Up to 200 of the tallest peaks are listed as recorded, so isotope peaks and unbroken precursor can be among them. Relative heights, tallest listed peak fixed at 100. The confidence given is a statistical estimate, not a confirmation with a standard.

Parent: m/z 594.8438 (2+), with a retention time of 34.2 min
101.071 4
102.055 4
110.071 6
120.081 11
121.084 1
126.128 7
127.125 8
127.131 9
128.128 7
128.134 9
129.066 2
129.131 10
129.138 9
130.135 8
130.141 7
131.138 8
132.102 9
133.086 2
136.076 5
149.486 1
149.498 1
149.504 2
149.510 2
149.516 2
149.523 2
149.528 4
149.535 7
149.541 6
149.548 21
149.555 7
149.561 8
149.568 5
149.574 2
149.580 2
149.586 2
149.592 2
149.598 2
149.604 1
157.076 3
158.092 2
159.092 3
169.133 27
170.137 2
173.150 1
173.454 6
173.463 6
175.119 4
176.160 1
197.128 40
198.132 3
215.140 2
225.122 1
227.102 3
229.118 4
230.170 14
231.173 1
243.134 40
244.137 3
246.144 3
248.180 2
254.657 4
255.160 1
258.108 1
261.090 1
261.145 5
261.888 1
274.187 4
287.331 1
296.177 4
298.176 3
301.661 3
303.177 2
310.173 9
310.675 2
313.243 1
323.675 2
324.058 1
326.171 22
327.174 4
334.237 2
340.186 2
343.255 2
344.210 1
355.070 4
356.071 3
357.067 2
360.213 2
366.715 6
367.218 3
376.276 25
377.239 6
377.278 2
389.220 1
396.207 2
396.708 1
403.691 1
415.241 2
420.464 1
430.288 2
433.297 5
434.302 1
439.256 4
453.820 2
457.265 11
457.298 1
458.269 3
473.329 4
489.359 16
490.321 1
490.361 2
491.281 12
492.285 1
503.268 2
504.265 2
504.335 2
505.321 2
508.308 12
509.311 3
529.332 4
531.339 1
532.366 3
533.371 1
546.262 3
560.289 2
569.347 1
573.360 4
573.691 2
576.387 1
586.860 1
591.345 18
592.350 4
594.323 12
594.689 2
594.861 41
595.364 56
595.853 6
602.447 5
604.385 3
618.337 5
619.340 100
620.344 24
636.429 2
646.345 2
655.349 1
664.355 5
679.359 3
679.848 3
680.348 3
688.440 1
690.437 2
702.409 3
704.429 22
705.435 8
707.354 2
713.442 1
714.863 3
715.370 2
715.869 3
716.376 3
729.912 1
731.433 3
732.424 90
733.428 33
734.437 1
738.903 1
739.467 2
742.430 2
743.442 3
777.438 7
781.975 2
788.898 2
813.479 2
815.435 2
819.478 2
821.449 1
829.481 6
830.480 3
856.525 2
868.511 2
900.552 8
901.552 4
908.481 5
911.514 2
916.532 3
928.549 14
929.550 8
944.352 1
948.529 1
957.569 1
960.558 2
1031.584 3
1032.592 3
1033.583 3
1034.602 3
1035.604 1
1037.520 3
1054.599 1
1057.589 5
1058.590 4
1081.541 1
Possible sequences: {"(tmt)-FNQLPVEL": "99%"}
Mods: a TMT 6/10/11-plex tag on the N-terminus | Precursor error: -1.9 ppm | Matched intensity: 55% | Bonds covered: 7 of 7 | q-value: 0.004 | Source protein: Palmitoyl-protein thioesterase ABHD10, mitochondrial (ABHD10, Q9NUJ1) | Organism: Homo sapiens | Neutral mass: 1187.673 Da | Cleavage: one end was not made by the enzyme
Peak identities: 619.340: b3, 732.424: b4, 197.128: internal-PV, 243.134: y2-H2O, 733.428: b4 isotope, 169.133: internal-PV-CO, 620.344: b3 isotope, 704.429: a4, 326.171: internal-PVE, 591.345: a3, 230.170: cleaved tag, 928.549: b6, 491.281: b2, 457.265: y4, 120.081: immonium F, 129.131: tag reporter, 128.134: tag reporter, 132.102: y1, 127.131: tag reporter, 129.138: tag reporter, 929.550: b6 isotope, 900.552: a6, 130.135: tag reporter, 705.435: a4 isotope, 131.138: tag reporter, 127.125: tag reporter, 128.128: tag reporter, 130.141: tag reporter, 126.128: tag reporter, 829.481: b5, 377.239: b1, 1057.589: b7, 261.145: y2, 102.055: immonium E, 901.552: a6 isotope, 327.174: internal-PVE isotope, 439.256: y4-H2O, 229.118: internal-VE, 592.350: a3 isotope, 1058.590: b7 isotope, 101.071: immonium Q, 830.480: b5 isotope, 198.132: internal-PV isotope, 458.269: y4 isotope, 244.137: y2-H2O isotope, 170.137: internal-PV-CO isotope, 911.514: b6-NH3, 360.213: y3, 734.437: b4 2nd isotope, 492.285: b2 isotope, 231.173: cleaved tag isotope, 121.084: immonium F isotope

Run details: Sample: Homo sapiens. Sample details: material: sperm from semen; clinical group: normal. Protease: trypsin. Precursors were fragmented using HCD; instrument: Orbitrap Fusion.